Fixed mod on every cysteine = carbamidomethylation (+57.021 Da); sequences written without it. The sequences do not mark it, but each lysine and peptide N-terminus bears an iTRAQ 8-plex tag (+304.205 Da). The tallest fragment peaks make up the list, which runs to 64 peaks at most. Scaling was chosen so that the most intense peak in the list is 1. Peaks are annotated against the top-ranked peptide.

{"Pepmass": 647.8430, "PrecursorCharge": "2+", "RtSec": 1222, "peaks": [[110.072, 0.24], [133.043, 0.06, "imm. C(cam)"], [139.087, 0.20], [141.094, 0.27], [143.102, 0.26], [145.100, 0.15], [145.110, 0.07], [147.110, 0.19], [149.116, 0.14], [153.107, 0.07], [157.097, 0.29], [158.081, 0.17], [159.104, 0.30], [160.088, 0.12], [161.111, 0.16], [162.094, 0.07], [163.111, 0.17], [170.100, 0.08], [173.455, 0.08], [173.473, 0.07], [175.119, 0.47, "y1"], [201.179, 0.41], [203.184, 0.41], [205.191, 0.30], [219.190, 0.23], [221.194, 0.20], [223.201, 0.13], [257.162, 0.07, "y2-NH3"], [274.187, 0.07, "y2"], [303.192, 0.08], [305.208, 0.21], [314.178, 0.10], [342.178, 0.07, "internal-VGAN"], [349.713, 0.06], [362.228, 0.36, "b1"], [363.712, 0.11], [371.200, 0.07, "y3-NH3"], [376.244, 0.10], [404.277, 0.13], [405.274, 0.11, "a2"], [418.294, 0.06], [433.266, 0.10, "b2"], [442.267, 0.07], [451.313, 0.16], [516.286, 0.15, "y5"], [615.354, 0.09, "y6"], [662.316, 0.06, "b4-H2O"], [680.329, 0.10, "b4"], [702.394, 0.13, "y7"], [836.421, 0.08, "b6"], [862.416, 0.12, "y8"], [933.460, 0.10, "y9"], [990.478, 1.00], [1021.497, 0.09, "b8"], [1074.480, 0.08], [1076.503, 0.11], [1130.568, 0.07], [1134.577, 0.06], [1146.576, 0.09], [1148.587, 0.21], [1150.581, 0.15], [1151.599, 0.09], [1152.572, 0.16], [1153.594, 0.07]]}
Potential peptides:
* GACSVGANVR: 0.99
Modified residues: only the fixed ones
Bonds covered: 8 of 9
Order taken from the database: A7-N8

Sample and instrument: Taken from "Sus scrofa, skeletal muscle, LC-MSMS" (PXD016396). The sample was obtained from Sus scrofa domesticus. Sample conditions: run type: fraction series; strain: Duroc x Landrace x Large White crossbred; material: longissimus dorsi skeletal muscle; multiplexed diets: control (1.31% lysine), lysine deficiency (0.83% lysine), lysine rescue, pooled reference; fraction: 14. The protein sample was treated with trypsin for digestion. Fragmentation: HCD; instrument: Orbitrap Fusion.